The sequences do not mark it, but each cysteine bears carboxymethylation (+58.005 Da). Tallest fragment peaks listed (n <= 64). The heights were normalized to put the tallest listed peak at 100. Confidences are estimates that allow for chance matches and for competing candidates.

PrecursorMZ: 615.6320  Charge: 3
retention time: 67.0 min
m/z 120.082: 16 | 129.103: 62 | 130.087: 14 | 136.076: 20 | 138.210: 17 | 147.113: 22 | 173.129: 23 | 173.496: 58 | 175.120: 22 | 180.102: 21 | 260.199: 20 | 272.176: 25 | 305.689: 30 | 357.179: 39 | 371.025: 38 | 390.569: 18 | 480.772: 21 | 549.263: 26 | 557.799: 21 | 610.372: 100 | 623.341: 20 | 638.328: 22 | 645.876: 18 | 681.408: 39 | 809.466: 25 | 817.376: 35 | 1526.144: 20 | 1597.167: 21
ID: LM[Oxidation]SENTEGSAQAPQLPR
Estimated confidence: fairly confident
Elemental formula: C75H125N23O29S
Monoisotopic mass: 1843.8734 Da
Precursor error: +0.4 ppm
Protein: Mitogen-activated protein kinase kinase kinase kinase 5 (MAP4K5, Q9Y4K4)
Species: Homo sapiens
Residues whose order the peaks leave open: L1-A10, P13-L15
What each peak is: 175.120 (y1) | 272.176 (y2) | 305.689 (y5++) | 610.372 (y5) | 681.408 (y6) | 809.466 (y7)

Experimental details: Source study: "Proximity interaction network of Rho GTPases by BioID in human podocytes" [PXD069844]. Sampled organism(s): Homo sapiens. Conditions of this sample: material: immortalized podocytes, streptavidin pulldown; treatment: BioID bait Rac1; genotype: wild type. Proteins were cut into peptides with trypsin. Acquisition was done on Orbitrap Fusion.